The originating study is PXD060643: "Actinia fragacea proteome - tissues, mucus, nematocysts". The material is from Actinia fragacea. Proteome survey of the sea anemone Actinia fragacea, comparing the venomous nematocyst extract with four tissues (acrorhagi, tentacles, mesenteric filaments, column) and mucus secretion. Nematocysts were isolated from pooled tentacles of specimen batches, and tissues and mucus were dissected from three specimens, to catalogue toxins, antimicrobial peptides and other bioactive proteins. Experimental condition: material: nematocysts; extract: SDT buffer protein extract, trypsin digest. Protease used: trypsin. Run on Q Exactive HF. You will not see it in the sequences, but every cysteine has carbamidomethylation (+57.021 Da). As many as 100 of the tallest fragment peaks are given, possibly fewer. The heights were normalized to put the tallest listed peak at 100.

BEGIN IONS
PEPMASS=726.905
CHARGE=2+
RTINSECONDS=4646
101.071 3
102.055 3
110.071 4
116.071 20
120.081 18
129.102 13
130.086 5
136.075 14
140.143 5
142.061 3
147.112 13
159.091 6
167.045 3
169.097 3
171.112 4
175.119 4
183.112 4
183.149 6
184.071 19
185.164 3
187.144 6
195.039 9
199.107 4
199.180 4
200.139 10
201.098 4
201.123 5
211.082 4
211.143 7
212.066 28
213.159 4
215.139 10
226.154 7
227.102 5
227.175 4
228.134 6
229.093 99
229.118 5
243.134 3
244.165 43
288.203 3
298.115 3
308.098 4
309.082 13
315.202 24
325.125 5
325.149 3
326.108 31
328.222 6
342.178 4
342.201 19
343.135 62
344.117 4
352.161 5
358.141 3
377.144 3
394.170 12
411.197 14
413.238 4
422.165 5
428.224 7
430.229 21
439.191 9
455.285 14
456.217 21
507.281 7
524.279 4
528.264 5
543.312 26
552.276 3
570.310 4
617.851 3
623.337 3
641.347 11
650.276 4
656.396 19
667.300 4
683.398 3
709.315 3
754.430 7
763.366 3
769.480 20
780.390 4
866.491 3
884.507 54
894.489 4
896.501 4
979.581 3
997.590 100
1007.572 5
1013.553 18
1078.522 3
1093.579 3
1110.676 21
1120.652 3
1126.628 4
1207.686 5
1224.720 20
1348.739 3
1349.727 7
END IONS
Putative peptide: NNNILDLILDAPK
ID confidence: high
Modified residues: none; Matched intensity: 68%; Protein match: RING-type E3 ubiquitin transferase (LOC116300724, A0A6P8IFH1); Precursor neutral mass: 1451.795 Da; Residues whose order the peaks leave open: none
Fragment annotation: y9 (997.590); b2 (229.093); b3 (343.135); y8 (884.507); y2 (244.165); b3-NH3 (326.108); b2-NH3 (212.066); y5 (543.312); y3 (315.202); y10 (1110.676); y4 (430.229); b4 (456.217); y7 (769.480); y11 (1224.720); internal ILD (342.201); y6 (656.396); internal ILDL (455.285); y1-H2O (129.102); y1 (147.112); internal NI-CO (200.139); b4-NH3 (439.191); a4 (428.224); y2-H2O (226.154); internal NI (228.134); internal LD (229.118); y11-NH3 (1207.686); internal LD-CO (201.123); b3-H2O (325.125); y1-NH3 (130.086); internal NNI (342.178); internal IL (227.175); b2-H2O (211.082); b6-NH3 (667.300); a2 (201.098); b7-NH3 (780.390); internal ILDA (413.238); internal IL-CO (199.180); y8-H2O (866.491); internal AP (169.097); y9-H2O (979.581); b5-NH3 (552.276)